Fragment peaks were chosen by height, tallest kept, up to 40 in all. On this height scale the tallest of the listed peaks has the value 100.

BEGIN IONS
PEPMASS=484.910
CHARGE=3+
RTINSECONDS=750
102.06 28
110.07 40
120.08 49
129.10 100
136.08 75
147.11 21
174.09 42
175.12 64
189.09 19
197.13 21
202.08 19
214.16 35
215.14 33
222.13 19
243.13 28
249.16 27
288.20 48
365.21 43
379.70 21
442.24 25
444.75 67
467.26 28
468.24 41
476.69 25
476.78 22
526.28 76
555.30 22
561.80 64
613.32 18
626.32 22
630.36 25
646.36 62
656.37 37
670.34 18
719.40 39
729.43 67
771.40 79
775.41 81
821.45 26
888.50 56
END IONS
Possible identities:
1) NSEAYLESQQKR (very strong)
PTMs: none | Elemental formula: C60H97N19O23 | Calculated mass: 1451.7005 Da | Matched intensity: 40% | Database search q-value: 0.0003 | Protein match: Chemotaxis protein (C3Y92_12585, A0A4P6HLF4) | Protein positions: 154-165
What each peak is: imm E 102.06; imm Y 136.08; a(2) 174.09; y(1) 175.12; b(2) 202.08; y(7)++ 444.75; y(8)++ 526.28; y(9)++ 561.80; y(10)++ 626.32; y(5) 646.36; y(6) 775.41; y(7) 888.50

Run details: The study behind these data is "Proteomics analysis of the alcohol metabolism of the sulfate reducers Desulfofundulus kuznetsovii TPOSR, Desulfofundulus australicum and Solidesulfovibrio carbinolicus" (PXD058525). Sample conditions: material: cells; genotype: wild type; treatment: electron donor: methanol; dose: 20 mM; medium: sulfate basal medium with cobalt and vitamin B12; time: mid-exponential phase. The protein sample was treated with trypsin for digestion. The fragmentation method was HCD, and the measurements were made on Orbitrap Exploris 480.